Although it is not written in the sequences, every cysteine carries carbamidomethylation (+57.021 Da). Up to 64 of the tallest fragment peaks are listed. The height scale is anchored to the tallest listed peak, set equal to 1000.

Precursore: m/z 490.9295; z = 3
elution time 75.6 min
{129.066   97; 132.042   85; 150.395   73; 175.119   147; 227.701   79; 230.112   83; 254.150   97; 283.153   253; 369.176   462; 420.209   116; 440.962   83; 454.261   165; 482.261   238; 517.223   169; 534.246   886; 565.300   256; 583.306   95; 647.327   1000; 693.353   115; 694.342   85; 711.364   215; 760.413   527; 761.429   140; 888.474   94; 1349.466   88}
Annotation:
* 647.33 = y5
* 534.25 = y4
* 760.41 = y6
* 369.18 = b4
* 565.30 = b6-H2O
* 482.26 = b5
* 711.36 = b7
* 517.22 = y4-NH3
* 175.12 = y1
* 693.35 = b7-H2O
* 254.15 = b3
* 583.31 = b6
* 888.47 = y7
* 694.34 = b7-NH3
* 230.11 = internal TQ
Potential peptides:
1) PGVDLTQLLNNMR [0.99]
Calculated mass: 1469.7660 Da | Bond coverage: 8 of 12 | Neutral mass: 1469.767 Da

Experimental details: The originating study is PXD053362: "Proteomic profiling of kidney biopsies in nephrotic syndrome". organism=Homo sapiens. The sample: material: laser-microdissected kidney biopsy tissue (FFPE); clinical group: idiopathic nephrotic syndrome. Proteins were proteolysed with trypsin. Fragment spectra were generated by HCD and measured on Orbitrap Exploris 480.